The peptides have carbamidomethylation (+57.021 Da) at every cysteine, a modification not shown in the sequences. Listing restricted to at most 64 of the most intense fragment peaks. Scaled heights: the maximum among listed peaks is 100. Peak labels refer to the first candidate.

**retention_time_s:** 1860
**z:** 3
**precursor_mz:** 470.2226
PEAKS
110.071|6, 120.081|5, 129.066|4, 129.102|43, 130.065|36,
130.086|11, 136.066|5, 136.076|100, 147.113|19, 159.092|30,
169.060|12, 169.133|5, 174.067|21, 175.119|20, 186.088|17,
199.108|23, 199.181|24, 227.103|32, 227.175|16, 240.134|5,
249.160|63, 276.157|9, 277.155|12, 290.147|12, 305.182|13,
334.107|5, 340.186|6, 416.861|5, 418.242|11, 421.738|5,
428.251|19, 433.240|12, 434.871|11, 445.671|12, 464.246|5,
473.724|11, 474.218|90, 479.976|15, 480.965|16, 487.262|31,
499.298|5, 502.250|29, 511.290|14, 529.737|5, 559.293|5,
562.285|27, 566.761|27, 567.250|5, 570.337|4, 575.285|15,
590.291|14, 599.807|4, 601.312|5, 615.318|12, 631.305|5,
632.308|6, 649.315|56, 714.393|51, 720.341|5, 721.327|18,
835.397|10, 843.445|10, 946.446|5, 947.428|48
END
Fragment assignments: y1 +R 175.119, y2 +N[+0.9840] 290.147, y3 +K 418.242, y5 +GD 590.291, y6 +M 721.327, y8 +PE 947.428, y8++ 474.218, y10++ +GQ 566.761, b2 +YL 277.155, b5 +GQP 559.293, y9-NH3++ 529.737, a2 249.160, immonium Y 136.076
Rank 1: YLGQPEMGDKN[+0.9840]R
Chance of being right: 0.99
PTMs: deamidation on N11; Molecular formula: C59H93N17O21S; Calculated mass: 1407.6453 Da; Precursor mass error: +0.5 ppm; Intensity explained: 36%; Cleavages seen: 8 of 11; Species: Homo sapiens; Measured neutral mass: 1407.646 Da

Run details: Organism: Homo sapiens. Enzymatic digestion was performed using trypsin. Fragmentation = HCD.